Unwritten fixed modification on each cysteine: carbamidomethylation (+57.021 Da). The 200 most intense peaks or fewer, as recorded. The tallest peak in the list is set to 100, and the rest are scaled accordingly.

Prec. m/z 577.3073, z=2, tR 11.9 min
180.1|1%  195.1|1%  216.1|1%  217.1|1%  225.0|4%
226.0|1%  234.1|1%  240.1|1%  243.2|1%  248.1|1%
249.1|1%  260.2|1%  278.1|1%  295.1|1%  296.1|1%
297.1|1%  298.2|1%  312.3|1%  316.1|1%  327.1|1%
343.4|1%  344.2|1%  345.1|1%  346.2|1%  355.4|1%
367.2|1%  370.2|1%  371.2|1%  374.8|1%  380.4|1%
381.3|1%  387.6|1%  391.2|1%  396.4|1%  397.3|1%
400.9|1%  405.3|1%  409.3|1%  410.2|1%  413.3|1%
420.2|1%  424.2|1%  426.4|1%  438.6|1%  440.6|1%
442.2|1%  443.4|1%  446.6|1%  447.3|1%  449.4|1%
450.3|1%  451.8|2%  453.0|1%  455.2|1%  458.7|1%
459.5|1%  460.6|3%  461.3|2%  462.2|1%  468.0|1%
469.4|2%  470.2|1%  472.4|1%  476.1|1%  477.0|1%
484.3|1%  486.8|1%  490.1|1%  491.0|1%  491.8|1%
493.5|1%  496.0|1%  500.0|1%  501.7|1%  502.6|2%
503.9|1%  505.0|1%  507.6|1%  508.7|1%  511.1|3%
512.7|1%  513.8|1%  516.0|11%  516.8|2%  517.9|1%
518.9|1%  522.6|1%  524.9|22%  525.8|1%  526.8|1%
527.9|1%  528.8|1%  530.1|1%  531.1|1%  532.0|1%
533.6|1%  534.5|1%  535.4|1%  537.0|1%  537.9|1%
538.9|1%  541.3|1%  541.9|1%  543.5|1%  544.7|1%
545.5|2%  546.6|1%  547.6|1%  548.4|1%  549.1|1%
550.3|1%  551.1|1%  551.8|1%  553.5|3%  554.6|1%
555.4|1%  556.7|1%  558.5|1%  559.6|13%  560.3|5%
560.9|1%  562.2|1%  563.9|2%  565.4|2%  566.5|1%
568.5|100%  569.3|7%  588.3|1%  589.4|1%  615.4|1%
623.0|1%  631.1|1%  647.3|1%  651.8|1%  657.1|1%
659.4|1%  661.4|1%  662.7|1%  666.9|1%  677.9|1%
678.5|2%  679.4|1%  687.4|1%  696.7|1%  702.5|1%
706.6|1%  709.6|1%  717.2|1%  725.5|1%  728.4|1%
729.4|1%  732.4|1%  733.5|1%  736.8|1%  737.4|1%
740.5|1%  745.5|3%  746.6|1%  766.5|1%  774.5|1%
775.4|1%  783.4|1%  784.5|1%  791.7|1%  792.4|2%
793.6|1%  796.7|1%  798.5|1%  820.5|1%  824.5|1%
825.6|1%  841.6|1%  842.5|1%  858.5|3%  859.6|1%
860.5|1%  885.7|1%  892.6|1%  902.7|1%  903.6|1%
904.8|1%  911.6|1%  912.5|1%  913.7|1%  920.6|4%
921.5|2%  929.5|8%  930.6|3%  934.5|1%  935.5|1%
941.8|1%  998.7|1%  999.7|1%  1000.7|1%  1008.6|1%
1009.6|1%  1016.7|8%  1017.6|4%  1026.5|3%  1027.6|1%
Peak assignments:
745.5 y6
858.5 y7
929.5 y8
1016.7 y9
225.0 b2
920.6 b8
524.9 b9++
516.0 b9-H2O++
568.5 prec-H2O++
746.6 y6 isotope
859.6 y7 isotope
921.5 b8 isotope
930.6 y8 isotope
1017.6 y9 isotope
Top candidate: HSALRLNQQS (very high)
Mods: none
Monoisotopic mass: 1152.6000 Da
Intensity explained: 59%
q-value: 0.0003
Source protein: Pyridoxine kinase (pdxK, P39610)
Protein's organism: Bacillus subtilis
Observed mass: 1152.600 Da

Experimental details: The sample was taken from Bacillus subtilis subsp. subtilis str. 168. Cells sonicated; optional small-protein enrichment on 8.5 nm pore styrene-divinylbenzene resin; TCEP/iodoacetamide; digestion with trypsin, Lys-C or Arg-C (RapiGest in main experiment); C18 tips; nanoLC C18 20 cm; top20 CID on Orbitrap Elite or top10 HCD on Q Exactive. Conditions of this sample: strain: 168 trp+; material: cells (intracellular proteins); extract: Lys-C digest; method: LTQ Orbitrap Elite, CID. Digestion of the proteins employed trypsin. MS/MS fragmentation: CID. Fragments were measured at unit resolution, so match them within 0.5 m/z.